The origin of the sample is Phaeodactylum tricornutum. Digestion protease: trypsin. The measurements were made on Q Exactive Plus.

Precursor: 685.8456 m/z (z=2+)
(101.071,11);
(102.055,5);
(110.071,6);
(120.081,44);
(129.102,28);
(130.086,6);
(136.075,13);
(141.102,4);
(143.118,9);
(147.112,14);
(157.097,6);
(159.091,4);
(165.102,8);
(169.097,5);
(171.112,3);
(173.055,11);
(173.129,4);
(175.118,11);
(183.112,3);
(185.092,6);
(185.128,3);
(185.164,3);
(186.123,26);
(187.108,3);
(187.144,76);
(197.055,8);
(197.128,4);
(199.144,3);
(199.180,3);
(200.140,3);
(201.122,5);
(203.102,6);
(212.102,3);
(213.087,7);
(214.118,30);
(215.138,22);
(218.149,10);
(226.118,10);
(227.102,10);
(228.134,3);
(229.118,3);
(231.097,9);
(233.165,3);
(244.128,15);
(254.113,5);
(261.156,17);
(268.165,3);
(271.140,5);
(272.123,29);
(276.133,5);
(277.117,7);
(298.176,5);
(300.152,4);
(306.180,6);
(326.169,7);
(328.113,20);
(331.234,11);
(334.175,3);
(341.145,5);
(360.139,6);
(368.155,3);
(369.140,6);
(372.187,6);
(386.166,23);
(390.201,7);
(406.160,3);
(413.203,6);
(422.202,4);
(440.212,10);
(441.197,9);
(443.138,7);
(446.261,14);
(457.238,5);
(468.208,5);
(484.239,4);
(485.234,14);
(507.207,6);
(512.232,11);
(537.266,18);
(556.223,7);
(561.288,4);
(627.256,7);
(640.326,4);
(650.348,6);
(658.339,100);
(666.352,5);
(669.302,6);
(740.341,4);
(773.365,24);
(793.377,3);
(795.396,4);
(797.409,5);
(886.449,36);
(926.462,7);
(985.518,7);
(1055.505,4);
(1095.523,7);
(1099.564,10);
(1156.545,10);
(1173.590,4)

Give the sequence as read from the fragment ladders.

The precursor has m/z 685.8456 and charge 2+, which gives a neutral mass of 1369.677 Da.

y series | from C-terminus | start H2O + H+ (19.018):
y1 147.112: +128.094 = K
y2 218.149: +71.037 = A
y3 331.234: +113.085 = L/I
y4 446.261: +115.027 = D
y5 561.288: +115.027 = D
y6 658.339: +97.051 = P
y7 773.365: +115.026 = D
y8 886.449: +113.084 = L/I
y9 985.518: +99.069 = V
y10 1099.564: +114.046 = N
Last y ion to MH+: 271.12 = a gap (could be D + R, in either order)

b series, N-terminal residue first, counted from a proton (1.007):
b2 173.055: +172.048 = a gap (could be D + G, in either order)
b3 272.123: +99.068 = V
b4 386.166: +114.043 = N
b5 485.234: +99.068 = V

What the steps support is {172.048}VNVLDPDDLAK; they leave the rest open. L is written for L/I.

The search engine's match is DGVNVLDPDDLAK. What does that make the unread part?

DG weighs 172.048, for the gap of 172.048.
The whole peptide comes to 1369.673 Da, against 1369.677 measured.

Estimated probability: 0.99
Assigned peaks:
y1-H2O	129.102
y1-NH3	130.086
y1	147.112
b2	173.055
y2-H2O	200.140
y2-NH3	201.122
y2	218.149
a3	244.128
b3-H2O	254.113
GVN internal	271.140
b3	272.123
DLA internal	300.152
LDP internal	326.169
DPD internal	328.113
y3	331.234
b4-H2O	368.155
b4-NH3	369.140
b4	386.166
LDPD internal	441.197
DPDD internal	443.138
y4	446.261
a5	457.238
b5-NH3	468.208
b5	485.234
PDDLA internal	512.232
y5	561.288
y6-H2O	640.326
y6	658.339
y7	773.365
b8-NH3	793.377
y8	886.449
y9	985.518
y10	1099.564
Probably mixed in: TLTEEFIFENK, 2+, precursor 685.85. Ions: b2 215.138, y2 261.156, y3 390.201, y4 537.266, y5 650.348, y7 926.462, y8 1055.505, y9 1156.545